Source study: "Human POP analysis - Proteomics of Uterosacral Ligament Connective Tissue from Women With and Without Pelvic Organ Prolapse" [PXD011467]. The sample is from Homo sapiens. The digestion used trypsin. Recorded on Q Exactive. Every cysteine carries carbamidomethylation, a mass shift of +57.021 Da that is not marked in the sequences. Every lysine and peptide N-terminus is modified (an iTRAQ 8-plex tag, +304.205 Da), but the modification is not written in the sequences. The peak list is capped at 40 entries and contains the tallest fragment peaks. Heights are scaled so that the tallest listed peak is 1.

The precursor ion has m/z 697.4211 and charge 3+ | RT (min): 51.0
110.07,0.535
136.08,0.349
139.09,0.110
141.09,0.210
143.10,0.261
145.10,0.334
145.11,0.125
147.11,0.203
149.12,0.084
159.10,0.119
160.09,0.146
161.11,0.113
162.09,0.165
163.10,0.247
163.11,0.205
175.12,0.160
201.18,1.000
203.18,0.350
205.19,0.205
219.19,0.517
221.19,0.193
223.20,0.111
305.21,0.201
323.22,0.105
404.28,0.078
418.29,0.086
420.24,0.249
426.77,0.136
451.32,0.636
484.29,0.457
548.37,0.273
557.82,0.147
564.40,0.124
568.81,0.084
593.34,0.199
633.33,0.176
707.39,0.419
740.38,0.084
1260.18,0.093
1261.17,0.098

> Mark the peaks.
305.21  tag ion
420.24  b1
426.77  b2^2
451.32  y1
484.29  b3^2
557.82  b4^2
564.40  y2
593.34  b5^2
707.39  b7^2

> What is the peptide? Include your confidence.
DKDFAIDIIK
ID confidence: 99%